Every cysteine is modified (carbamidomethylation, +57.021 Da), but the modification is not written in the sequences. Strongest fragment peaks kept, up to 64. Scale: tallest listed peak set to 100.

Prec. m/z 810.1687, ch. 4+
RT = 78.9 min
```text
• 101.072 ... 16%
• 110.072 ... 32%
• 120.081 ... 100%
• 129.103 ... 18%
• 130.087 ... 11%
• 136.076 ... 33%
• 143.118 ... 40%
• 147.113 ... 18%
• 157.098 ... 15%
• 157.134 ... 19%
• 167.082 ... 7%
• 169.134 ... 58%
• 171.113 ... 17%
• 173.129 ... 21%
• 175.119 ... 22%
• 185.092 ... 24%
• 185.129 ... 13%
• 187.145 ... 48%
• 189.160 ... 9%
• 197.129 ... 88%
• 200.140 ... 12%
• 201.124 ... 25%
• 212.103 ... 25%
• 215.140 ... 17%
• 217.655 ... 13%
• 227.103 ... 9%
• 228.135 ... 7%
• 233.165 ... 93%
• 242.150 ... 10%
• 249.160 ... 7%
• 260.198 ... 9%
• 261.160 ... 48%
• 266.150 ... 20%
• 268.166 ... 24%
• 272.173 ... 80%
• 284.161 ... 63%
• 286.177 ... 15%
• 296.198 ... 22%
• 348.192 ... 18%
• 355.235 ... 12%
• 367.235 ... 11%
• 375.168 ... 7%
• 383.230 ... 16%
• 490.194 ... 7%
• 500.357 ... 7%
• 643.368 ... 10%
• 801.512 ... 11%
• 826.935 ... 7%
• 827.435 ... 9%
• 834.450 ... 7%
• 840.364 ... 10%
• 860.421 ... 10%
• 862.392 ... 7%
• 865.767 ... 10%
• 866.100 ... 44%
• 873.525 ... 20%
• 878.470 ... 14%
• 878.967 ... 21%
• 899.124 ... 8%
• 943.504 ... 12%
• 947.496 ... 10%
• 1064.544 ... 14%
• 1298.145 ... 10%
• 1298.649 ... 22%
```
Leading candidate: FLSPVVPNYDNVHPNYHK(gg)EPFLQQLK
Reliability: 90%
Runners-up: none
Calculated mass: 3236.6407 Da
Bond coverage: 7 of 25
Ions assigned: imm Q 101.072 | imm H 110.072 | imm F 120.081 | y1-18 129.103 | y1-17 130.087 | imm Y 136.076 | y1 147.113 | a2 233.165 | y2 260.198 | b2 261.160 | SPV-18 internal 266.150 | SPV internal 284.161 | PVV internal 296.198 | b3 348.192 | PNY internal 375.168 | SPVV internal 383.230 | PNYD internal 490.194 | y20(3+) 865.767 | y7 873.525 | y13(2+) 878.470 | y13(2+) iso1 878.967 | y20(2+) 1298.145 | y20(2+) iso1 1298.649

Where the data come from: Organism(s): Homo sapiens. The sample: strain: U2OS; material: cells; treatment: MG132 (proteasome inhibitor); dose: 10 µM; time: 4 h; medium: DMEM with 10% fetal bovine serum; extract: diGly (K-ε-GG) antibody enrichment; fraction: pool P2. Digestion protease: trypsin. Instrument used: Q Exactive. Fragmentation used: HCD.